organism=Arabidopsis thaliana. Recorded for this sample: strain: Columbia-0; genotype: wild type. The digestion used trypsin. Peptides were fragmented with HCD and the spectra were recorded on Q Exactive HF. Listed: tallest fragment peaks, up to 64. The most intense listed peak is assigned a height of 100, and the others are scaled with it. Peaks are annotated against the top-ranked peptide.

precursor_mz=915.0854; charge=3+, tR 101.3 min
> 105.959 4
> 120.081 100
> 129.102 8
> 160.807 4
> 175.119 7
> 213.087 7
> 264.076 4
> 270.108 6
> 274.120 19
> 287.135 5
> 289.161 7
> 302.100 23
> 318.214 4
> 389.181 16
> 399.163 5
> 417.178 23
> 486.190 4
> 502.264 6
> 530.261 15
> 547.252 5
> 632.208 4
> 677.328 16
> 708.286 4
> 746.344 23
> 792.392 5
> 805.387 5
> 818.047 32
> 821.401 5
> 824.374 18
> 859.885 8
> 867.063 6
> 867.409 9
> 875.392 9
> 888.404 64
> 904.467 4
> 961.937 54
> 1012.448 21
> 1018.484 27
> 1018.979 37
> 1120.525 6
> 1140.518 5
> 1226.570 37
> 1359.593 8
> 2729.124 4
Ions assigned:
- y1+ +R, 175.119
- y3+ +GG, 289.161
- y5+ +EE, 547.252
- y8+ +GAA, 746.344
- y9+ +E, 875.392
- y10+ +H, 1012.448
- y11+ +Q, 1140.518
- y16++, 824.374
- y17++ +A, 859.885
- y18++ +G, 888.404
- y19++ +F, 961.937
- y20++ +L, 1018.484
- y22++ +GF, 1120.525
- y24++ +PD, 1226.570
- y24+++, 818.047
- y25+++ +F, 867.063
- b4+, 389.181
- b7+ +DGF, 708.286
- b3-H2O+, 274.120
- b5-H2O+, 486.190
- b20-H2O++, 1018.979
- internal PD, 213.087
- internal PDG, 270.108
- internal FPDG, 417.178
- internal PDGFL, 530.261
- internal PDGFLF, 677.328
- imm(F), 120.081
Sequence: GSFPDGFLFGATTSAFQHEGAAEEGGR (confidence 0.99)
Chemical formula: C121H171N33O41 | Cleavages seen: 16 of 26 | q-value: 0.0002 | Protein's organism: Arabidopsis thaliana | Precursor neutral mass: 2742.234 Da | Order not shown by the fragments: G1-S2, G6-F7, T12-F16, G20-A22